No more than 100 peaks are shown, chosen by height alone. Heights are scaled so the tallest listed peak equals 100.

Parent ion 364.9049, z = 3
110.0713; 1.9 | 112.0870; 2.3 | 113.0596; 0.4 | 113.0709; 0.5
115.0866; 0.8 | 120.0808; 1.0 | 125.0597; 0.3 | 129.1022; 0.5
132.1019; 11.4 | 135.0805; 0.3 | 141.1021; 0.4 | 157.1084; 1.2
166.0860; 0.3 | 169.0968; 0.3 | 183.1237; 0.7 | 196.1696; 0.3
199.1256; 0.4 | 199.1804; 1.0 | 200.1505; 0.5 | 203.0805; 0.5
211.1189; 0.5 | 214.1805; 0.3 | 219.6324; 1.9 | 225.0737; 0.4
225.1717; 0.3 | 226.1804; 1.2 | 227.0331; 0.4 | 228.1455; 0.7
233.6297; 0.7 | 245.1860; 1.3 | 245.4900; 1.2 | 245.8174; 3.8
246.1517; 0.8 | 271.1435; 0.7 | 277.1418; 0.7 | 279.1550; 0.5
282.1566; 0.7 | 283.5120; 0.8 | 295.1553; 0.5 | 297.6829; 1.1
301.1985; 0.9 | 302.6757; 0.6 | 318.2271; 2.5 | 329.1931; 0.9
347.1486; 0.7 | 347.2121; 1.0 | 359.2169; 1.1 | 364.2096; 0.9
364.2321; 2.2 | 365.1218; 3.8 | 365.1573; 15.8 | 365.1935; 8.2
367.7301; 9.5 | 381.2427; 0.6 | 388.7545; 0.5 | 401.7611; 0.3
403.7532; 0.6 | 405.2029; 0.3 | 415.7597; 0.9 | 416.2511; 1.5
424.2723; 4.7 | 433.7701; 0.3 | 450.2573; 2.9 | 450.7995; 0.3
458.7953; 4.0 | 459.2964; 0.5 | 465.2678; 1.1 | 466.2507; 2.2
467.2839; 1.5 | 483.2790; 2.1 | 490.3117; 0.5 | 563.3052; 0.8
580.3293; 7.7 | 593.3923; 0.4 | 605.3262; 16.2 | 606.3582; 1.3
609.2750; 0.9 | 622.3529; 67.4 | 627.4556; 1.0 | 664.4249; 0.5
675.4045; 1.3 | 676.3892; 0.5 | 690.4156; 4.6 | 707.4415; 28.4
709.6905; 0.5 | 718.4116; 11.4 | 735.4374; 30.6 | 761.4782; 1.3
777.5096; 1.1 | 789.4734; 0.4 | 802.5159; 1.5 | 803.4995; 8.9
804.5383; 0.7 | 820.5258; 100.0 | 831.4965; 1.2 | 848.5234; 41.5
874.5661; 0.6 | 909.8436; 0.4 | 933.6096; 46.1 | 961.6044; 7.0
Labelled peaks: 132.1019 is y1 | 245.1860 is y2 | 627.4556 is y5 | 228.1455 is b2 | 329.1931 is b3 | 466.2507 is b4 | 233.6297 is b4 2+ | 622.3529 is b5 | 735.4374 is b6 | 848.5234 is b7 | 961.6044 is b8 | 211.1189 is b2-NH3 | 605.3262 is b5-NH3 | 302.6757 is b5-H2O 2+ | 718.4116 is b6-NH3 | 359.2169 is b6-H2O 2+ | 831.4965 is b7-NH3 | 415.7597 is b7-H2O 2+ | 416.2511 is b7-NH3 2+ | 200.1505 is a2 | 301.1985 is a3 | 707.4415 is a6 | 820.5258 is a7 | 933.6096 is a8 | 110.0713 is immonium H | 112.0870 is immonium R-NH3
Possible peptides:
1) RATHRLLLL (secure, 99%)
PTMs: none | Calculated mass: 1091.6927 Da | Mass error: +0.1 ppm | Matched intensity: 76% | Bonds covered: 7 of 8 | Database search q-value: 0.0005 | Protein match: Guanine nucleotide-binding protein G(s) subunit alpha isoforms short (GNAS, P63092) | Species: Homo sapiens | Measured neutral mass: 1091.693 Da

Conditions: In terms of species, the sample is from Homo sapiens. Sample details: material: lung tumor tissue; clinical group: non-small cell lung carcinoma; extract: MHC class I immunoprecipitation (W6/32), eluted peptides. Note that the peptides were measured with no protease digestion. The experiment used orbitrap as its mass spectrometer.